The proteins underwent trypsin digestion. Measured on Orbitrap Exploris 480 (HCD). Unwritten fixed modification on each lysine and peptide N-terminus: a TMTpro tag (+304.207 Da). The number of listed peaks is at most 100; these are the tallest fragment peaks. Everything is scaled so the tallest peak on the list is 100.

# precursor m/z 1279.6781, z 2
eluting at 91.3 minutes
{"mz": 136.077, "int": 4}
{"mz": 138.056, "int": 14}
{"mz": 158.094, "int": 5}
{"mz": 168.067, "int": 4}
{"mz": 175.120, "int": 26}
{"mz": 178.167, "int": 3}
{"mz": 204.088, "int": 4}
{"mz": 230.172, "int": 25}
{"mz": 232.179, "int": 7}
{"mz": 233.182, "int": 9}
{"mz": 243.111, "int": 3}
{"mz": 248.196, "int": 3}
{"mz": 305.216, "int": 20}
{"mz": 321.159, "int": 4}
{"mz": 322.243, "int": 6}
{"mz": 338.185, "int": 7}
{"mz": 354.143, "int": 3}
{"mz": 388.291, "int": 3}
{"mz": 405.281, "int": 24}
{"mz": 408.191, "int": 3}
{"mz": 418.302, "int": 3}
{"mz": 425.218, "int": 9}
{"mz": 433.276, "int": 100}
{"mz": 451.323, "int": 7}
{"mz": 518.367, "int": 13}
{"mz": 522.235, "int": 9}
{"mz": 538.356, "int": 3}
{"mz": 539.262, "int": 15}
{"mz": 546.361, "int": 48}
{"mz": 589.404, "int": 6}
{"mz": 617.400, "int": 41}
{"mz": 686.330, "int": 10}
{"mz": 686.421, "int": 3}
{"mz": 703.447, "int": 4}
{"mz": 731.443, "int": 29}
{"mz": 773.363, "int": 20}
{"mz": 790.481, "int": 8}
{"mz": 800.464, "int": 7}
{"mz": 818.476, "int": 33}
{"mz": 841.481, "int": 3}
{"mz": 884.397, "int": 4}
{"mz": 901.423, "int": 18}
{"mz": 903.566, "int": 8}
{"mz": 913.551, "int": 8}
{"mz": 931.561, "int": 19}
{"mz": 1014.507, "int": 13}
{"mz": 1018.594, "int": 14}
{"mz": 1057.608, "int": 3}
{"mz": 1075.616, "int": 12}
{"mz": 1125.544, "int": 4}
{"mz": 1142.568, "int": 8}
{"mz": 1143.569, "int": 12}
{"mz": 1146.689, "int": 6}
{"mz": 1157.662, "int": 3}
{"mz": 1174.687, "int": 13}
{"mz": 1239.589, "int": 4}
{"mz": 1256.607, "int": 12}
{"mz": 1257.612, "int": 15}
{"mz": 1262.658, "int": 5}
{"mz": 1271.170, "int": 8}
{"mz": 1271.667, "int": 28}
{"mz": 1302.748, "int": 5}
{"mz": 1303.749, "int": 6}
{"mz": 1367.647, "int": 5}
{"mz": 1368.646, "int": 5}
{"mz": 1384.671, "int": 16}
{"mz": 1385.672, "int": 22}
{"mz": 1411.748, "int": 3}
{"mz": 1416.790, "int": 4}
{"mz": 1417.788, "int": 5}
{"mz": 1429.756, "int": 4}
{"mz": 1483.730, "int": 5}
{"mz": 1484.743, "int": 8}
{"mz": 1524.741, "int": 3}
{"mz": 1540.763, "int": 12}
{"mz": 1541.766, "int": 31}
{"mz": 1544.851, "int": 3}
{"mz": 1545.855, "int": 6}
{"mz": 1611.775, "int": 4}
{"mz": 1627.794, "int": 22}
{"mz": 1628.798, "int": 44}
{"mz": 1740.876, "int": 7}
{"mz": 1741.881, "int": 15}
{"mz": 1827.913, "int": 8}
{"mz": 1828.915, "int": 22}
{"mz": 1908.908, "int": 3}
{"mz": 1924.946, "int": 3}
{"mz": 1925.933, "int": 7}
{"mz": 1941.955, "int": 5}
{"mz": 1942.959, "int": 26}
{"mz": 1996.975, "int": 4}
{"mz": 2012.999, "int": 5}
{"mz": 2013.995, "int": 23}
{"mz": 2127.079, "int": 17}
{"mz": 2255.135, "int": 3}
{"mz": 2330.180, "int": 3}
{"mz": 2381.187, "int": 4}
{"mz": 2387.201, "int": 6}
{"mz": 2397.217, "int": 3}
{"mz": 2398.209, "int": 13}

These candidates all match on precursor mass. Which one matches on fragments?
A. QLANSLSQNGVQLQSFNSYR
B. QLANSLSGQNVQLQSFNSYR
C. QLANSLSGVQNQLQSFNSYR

Which one? C, QLANSLSGVQNQLQSFNSYR.

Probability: 99%
Annotation: 175.120 = y1 | 338.185 = y2 | 425.218 = y3 | 539.262 = y4 | 686.330 = y5 | 773.363 = y6 | 901.423 = y7 | 1014.507 = y8 | 1142.568 = y9 | 1256.607 = y10 | 1384.671 = y11 | 1483.730 = y12 | 1540.763 = y13 | 1627.794 = y14 | 1740.876 = y15 | 1827.913 = y16 | 1941.955 = y17 | 2012.999 = y18 | 433.276 = b1 | 546.361 = b2 | 617.400 = b3 | 731.443 = b4 | 818.476 = b5 | 931.561 = b6 | 1018.594 = b7 | 1075.616 = b8 | 1174.687 = b9 | 1302.748 = b10 | 1416.790 = b11 | 1544.851 = b12 | 158.094 = y1-NH3 | 321.159 = y2-NH3 | 408.191 = y3-NH3 | 522.235 = y4-NH3 | 884.397 = y7-NH3 | 1125.544 = y9-NH3 | 1239.589 = y10-NH3 | 1367.647 = y11-NH3 | 1924.946 = y17-NH3 | 800.464 = b5-H2O | 913.551 = b6-H2O | 1057.608 = b8-H2O | 1157.662 = b9-NH3 | 405.281 = a1 | 518.367 = a2 | 589.404 = a3 | 703.447 = a4 | 790.481 = a5 | 903.566 = a6 | 1146.689 = a9 | 1271.170 = precursor-NH3++ | 243.111 = int(QN) | 136.077 = imm Y | 305.216 = whole tag | 1257.612 = y10 iso1 | 1303.749 = b10 iso1 | 1368.646 = y11-NH3 iso1 | 1385.672 = y11 iso1 | 1417.788 = b11 iso1 | 1484.743 = y12 iso1 | 1545.855 = b12 iso1